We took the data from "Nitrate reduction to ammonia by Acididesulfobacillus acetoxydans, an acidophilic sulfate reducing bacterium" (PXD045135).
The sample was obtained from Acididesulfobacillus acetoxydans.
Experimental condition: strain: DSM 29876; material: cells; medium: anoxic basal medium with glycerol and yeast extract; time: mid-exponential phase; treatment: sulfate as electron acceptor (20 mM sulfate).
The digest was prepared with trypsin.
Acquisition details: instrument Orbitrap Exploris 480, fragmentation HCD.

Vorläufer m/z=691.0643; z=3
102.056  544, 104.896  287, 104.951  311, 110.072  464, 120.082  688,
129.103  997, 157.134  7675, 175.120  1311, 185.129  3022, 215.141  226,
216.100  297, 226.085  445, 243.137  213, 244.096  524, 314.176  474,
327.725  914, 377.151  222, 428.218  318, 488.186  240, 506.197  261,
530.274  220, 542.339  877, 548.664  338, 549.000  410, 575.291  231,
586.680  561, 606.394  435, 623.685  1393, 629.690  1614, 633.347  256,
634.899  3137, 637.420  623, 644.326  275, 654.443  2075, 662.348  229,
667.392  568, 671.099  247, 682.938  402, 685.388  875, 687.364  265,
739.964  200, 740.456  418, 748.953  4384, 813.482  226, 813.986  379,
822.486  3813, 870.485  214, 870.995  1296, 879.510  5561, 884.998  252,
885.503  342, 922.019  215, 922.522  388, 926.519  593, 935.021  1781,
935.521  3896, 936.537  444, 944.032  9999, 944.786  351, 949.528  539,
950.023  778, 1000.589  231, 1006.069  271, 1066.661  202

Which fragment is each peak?
y1: 175.120
y5: 654.443
y5²⁺: 327.725
y9²⁺: 542.339
y10²⁺: 606.394
y11²⁺: 634.899
y13²⁺: 748.953
y14²⁺: 822.486
y15²⁺: 879.510
y15³⁺: 586.680
y16²⁺: 944.032
y16³⁺: 629.690
y17²⁺: 1000.589
b2: 185.129
b3: 314.176
b4: 428.218
b5: 575.291
b16²⁺: 870.995
y5-NH3: 637.420
y9-NH3: 1066.661
y14-H2O²⁺: 813.482
y14-NH3²⁺: 813.986
y16-H2O²⁺: 935.021
y16-NH3²⁺: 935.521
b12-NH3²⁺: 644.326
a2: 157.134
p-NH3³⁺: 685.388
int. TI: 215.141
int. TN: 216.100
int. EN-H2O: 226.085
int. IE: 243.137
int. EN: 244.096
int. NFD: 377.151
imm. E: 102.056
imm. F: 120.082

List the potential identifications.
#1 AIENFDIGKTNTIPLIRR - 99%